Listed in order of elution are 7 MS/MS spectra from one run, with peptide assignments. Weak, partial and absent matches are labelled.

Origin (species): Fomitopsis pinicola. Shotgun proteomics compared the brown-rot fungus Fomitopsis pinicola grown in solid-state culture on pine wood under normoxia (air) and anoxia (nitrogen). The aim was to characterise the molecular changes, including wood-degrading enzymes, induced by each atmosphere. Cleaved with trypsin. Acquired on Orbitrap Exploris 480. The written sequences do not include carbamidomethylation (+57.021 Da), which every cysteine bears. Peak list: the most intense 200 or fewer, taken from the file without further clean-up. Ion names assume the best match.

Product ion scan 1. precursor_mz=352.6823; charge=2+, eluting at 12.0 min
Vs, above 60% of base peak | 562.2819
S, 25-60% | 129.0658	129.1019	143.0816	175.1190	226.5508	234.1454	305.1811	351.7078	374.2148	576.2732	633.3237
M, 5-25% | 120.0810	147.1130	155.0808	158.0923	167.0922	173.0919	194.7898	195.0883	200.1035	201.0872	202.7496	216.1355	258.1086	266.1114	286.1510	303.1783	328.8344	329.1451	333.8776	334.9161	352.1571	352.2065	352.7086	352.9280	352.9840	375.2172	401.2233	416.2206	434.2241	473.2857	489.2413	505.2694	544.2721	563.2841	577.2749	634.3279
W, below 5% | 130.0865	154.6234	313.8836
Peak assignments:
* 129.0658 = internal-AG
* 129.1019 = y1-H2O+
* 130.0865 = y1-NH3+
* 143.0816 = b2+
* 147.1130 = y1+
* 173.0919 = internal-AE-CO
* 200.1035 = b3+
* 201.0872 = internal-AE
* 216.1355 = y2-H2O+
* 234.1454 = y2+
* 258.1086 = internal-GAE
* 305.1811 = y3+
* 329.1451 = internal-AGAE
* 416.2206 = y4-H2O+
* 434.2241 = y4+
* 505.2694 = y5+
* 544.2721 = y6-H2O+
* 562.2819 = y6+
* 563.2841 = y6+ isotope
* 633.3237 = y7+
* 634.3279 = y7+ isotope
Best candidate: AAGAEASK
Certainty: 0.99

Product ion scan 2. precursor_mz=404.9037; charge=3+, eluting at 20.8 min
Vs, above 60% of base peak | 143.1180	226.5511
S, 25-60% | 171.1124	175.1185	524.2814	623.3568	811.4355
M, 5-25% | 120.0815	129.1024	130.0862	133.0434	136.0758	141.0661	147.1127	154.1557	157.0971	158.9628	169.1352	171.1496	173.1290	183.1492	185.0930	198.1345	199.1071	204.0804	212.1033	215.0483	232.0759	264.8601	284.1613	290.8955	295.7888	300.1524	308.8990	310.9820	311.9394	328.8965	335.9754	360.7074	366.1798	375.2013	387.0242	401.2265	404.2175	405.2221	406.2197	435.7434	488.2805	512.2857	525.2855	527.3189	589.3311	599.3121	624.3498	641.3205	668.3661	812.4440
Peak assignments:
* 175.1185 = y1+
* 375.2013 = y3+
* 488.2805 = y4+
* 527.3189 = b5+
* 589.3311 = y5+
* 668.3661 = y6-H2O+
Best candidate: KVVAEPTIAER
Certainty: 0.90

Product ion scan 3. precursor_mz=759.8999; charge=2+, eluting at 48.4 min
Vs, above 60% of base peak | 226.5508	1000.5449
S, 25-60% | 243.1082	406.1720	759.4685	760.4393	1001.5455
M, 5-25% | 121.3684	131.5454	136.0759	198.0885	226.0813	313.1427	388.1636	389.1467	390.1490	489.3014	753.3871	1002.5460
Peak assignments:
* 136.0759 = Imm-Y
* 226.0813 = b2-NH3+
* 243.1082 = b2+
* 388.1636 = b3-H2O+
* 389.1467 = b3-NH3+
* 406.1720 = b3+
* 489.3014 = y4+
* 1000.5449 = y9+
* 1001.5455 = y9+ isotope
* 1002.5460 = y9+ 2nd isotope
Best candidate: QNYIPNSNVLQTK
Certainty: 0.90

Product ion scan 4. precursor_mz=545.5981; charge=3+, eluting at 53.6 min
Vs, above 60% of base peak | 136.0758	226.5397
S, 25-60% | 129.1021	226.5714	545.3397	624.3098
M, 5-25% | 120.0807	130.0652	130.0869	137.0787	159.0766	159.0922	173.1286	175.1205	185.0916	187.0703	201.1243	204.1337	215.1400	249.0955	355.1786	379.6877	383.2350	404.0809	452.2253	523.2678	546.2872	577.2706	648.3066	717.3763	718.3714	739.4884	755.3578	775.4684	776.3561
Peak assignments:
* 136.0758 = Imm-Y
* 137.0787 = Imm-Y isotope
* 159.0922 = Imm-W
* 175.1205 = y1+
* 355.1786 = internal-PWA
* 452.2253 = y3+
* 523.2678 = y4+
* 624.3098 = y5+
* 717.3763 = b6+
* 755.3578 = y6+
Best candidate: YAKPWAYMTAYNR
Certainty: 0.99

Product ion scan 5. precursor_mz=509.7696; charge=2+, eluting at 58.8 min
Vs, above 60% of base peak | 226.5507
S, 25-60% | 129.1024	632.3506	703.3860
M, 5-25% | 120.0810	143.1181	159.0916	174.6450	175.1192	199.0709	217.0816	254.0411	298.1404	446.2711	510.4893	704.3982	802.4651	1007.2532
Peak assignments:
* 159.0916 = Imm-W
* 175.1192 = y1+
* 199.0709 = b2-H2O+
* 217.0816 = b2+
* 298.1404 = b3-H2O+
* 446.2711 = y4+
* 632.3506 = y5+
* 703.3860 = y6+
* 802.4651 = y7+
Best candidate: DTVAWTLGR
Certainty: 0.99

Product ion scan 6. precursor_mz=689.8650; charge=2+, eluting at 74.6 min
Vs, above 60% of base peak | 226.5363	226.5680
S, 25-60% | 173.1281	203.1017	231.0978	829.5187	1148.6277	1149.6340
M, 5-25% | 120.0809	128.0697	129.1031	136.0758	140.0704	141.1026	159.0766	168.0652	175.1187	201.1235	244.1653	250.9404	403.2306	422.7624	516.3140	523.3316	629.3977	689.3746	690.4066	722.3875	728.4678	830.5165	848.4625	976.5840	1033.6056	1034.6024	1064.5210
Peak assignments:
* 120.0809 = Imm-F
* 173.1281 = internal-TV-CO
* 175.1187 = y1+
* 201.1235 = internal-TV
* 203.1017 = a2+
* 231.0978 = b2+
* 403.2306 = y3+
* 516.3140 = y4+
* 629.3977 = y5+
* 728.4678 = y6+
* 829.5187 = y7+
* 830.5165 = y7+ isotope
* 976.5840 = y8+
* 1033.6056 = y9+
* 1034.6024 = y9+ isotope
* 1148.6277 = y10+
* 1149.6340 = y10+ isotope
Best candidate: TEDGFTVILVER
Certainty: 0.99

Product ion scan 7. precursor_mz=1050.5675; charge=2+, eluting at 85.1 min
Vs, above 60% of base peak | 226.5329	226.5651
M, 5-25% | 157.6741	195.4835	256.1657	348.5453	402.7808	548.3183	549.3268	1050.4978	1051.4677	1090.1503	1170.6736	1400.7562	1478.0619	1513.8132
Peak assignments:
* 256.1657 = b3+
* 548.3183 = y4+
* 549.3268 = y4+ isotope
* 1170.6736 = y10+
* 1513.8132 = y14+
Best candidate: GVVLSMGGQTPNNIALPLYR
Certainty: 0.60